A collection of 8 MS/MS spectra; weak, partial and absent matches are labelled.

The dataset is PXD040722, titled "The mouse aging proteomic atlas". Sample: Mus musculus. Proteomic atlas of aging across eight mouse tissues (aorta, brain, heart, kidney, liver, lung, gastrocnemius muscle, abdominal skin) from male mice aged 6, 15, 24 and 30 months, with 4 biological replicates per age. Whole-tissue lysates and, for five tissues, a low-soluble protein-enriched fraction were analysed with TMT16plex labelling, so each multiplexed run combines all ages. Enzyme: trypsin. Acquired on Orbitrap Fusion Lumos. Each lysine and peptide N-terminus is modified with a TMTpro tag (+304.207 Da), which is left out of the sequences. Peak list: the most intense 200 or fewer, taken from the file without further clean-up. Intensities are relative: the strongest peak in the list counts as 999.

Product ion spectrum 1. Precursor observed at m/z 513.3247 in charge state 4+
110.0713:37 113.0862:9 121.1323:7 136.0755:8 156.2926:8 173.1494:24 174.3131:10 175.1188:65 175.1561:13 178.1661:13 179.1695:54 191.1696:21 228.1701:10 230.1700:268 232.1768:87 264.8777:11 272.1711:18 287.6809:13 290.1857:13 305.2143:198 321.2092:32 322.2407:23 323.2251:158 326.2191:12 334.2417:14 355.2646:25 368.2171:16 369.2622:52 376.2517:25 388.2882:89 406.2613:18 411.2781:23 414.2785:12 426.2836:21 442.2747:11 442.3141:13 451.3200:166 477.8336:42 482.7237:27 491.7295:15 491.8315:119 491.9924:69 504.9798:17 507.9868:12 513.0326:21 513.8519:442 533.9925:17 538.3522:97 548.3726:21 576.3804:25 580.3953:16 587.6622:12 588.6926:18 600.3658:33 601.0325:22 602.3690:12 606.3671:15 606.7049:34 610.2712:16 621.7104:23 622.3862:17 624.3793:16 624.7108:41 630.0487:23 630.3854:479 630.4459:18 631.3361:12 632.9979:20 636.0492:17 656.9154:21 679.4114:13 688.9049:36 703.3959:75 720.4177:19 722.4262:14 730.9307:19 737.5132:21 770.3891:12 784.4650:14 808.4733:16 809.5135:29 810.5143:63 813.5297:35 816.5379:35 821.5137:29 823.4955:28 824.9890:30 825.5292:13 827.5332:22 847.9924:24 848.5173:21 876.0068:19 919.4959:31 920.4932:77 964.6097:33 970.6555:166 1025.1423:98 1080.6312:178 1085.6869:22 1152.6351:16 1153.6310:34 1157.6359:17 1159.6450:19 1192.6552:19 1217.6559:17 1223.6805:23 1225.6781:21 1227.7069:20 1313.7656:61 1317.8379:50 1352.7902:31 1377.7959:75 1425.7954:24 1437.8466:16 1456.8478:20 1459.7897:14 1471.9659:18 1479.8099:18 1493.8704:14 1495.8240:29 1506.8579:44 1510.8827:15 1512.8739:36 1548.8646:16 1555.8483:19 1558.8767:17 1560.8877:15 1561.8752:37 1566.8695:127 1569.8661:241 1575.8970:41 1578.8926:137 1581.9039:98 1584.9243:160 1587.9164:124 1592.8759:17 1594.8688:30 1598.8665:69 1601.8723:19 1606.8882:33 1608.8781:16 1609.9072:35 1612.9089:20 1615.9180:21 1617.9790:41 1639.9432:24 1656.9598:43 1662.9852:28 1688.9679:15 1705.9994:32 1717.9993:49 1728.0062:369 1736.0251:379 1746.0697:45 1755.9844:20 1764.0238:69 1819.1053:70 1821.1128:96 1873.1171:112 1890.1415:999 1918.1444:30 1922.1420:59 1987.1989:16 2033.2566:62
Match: KNNDKSK [0.90]
Peak assignments:
  451.3200 y1+
  538.3522 y2+
  970.6555 y3+
  1085.6869 y4+
  600.3658 y5++
  1313.7656 y6+
  737.5132 b1+
  369.2622 b1++
  426.2836 b2++
  1080.6312 b4+
  504.9798 b5+++
  533.9925 b6+++
  305.2143 whole tag

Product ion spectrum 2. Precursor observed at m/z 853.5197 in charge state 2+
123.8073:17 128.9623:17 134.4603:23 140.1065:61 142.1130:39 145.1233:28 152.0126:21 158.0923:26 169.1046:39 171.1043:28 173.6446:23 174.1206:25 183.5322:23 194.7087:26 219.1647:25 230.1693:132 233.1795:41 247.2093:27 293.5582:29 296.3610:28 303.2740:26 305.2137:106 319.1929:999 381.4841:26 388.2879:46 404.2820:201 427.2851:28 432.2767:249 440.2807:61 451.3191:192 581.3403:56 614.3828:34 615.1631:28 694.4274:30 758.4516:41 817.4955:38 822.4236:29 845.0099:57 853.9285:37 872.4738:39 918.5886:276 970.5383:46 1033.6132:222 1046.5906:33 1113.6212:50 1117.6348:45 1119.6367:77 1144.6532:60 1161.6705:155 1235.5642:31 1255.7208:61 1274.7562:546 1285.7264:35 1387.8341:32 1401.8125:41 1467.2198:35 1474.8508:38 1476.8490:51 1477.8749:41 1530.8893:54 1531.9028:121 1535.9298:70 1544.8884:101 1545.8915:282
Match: no peptide assigned

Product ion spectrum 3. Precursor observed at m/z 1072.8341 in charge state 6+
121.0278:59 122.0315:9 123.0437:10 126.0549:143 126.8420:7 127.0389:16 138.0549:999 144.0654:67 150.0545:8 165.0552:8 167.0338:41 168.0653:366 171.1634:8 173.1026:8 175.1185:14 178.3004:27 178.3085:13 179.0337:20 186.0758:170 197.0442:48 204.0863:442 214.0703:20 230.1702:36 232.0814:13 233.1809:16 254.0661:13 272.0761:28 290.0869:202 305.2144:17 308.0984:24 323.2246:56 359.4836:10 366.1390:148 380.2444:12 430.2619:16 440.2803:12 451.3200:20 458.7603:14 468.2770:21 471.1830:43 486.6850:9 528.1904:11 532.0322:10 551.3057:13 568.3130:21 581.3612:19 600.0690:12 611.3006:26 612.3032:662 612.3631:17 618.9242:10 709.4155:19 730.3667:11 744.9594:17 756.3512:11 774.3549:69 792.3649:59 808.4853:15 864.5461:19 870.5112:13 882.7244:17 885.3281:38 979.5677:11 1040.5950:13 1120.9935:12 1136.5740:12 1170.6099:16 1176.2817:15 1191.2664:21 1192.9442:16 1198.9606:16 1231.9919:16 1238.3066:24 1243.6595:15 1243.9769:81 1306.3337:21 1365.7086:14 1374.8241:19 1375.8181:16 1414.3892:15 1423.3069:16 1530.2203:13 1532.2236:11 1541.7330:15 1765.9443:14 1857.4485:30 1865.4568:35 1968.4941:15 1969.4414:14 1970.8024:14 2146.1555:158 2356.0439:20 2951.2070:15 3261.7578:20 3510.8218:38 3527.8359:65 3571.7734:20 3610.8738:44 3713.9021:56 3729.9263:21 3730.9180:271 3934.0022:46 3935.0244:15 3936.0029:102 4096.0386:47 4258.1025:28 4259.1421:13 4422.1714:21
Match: no confident match

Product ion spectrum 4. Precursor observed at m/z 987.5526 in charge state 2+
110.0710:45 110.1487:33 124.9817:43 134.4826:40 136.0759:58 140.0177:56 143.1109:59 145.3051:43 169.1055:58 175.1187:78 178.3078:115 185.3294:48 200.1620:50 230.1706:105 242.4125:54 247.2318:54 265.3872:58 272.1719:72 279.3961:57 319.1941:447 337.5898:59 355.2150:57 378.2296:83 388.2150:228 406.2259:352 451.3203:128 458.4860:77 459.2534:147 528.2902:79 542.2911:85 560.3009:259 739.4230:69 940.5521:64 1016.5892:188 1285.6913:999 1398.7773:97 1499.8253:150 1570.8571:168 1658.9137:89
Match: no reliable match

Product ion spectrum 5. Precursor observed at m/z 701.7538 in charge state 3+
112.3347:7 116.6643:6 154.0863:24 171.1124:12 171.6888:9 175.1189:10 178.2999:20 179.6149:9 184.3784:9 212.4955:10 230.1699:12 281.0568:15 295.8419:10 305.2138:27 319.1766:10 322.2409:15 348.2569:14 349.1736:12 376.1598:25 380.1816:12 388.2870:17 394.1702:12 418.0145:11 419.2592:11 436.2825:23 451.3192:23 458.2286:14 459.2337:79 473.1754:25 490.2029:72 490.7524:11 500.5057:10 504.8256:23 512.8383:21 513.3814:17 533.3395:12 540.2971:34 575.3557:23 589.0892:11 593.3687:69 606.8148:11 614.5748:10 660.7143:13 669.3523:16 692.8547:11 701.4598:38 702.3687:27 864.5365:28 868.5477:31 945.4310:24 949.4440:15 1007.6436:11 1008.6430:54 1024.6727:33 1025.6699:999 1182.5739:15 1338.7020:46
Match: not identified

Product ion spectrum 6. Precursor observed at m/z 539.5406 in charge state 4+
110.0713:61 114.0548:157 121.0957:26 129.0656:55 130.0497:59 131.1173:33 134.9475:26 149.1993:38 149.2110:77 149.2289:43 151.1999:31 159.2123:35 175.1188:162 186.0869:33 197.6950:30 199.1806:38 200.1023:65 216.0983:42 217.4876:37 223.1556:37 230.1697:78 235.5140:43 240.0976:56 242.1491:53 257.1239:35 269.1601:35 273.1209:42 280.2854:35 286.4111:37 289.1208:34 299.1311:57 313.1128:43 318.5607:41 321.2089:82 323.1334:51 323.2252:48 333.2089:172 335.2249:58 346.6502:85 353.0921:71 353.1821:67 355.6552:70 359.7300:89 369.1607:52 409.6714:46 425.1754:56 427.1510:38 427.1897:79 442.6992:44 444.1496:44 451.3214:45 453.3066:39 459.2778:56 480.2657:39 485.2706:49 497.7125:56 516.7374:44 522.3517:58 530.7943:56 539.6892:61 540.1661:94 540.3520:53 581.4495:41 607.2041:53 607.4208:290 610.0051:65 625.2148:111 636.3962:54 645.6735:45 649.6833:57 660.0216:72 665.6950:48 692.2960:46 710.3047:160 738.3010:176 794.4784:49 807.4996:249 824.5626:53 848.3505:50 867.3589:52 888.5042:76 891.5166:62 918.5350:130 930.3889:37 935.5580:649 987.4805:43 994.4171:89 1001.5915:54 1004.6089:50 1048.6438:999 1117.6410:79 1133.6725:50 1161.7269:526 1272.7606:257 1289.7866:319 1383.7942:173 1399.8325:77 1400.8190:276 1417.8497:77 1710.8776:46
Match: unidentified

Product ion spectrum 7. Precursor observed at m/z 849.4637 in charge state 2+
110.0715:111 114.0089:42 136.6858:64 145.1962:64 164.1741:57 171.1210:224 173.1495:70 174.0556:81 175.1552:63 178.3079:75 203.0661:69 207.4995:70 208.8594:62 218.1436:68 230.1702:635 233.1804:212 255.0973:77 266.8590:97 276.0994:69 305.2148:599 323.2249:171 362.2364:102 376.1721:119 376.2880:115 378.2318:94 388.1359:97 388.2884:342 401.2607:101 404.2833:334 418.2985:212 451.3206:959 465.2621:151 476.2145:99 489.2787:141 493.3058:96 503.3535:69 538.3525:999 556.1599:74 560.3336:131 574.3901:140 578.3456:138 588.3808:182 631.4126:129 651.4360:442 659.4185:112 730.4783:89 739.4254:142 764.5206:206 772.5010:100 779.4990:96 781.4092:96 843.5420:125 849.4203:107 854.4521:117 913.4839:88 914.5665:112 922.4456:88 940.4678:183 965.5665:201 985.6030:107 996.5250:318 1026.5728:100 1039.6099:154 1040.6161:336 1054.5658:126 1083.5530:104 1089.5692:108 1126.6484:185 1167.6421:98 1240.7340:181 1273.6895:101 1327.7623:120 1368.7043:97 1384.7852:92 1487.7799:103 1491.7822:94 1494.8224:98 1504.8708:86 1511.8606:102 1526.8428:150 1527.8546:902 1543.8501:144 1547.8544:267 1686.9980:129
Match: no peptide assigned

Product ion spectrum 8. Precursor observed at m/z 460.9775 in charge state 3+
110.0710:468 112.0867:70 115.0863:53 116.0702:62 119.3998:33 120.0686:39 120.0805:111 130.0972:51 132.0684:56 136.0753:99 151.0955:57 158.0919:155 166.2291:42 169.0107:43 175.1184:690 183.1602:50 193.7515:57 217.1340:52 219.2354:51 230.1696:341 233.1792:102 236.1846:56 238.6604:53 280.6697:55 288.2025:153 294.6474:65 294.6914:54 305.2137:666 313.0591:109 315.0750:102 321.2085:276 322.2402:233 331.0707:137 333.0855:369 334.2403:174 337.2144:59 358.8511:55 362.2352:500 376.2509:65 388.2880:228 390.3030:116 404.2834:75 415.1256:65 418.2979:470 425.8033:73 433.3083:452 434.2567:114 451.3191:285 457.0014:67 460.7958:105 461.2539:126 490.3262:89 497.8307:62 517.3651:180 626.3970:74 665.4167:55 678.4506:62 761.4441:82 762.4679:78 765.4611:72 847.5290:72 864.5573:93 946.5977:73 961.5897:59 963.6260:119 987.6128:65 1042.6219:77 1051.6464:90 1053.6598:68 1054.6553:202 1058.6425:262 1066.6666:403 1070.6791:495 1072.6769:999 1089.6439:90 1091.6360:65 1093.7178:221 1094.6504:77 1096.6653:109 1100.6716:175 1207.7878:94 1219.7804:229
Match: no reliable match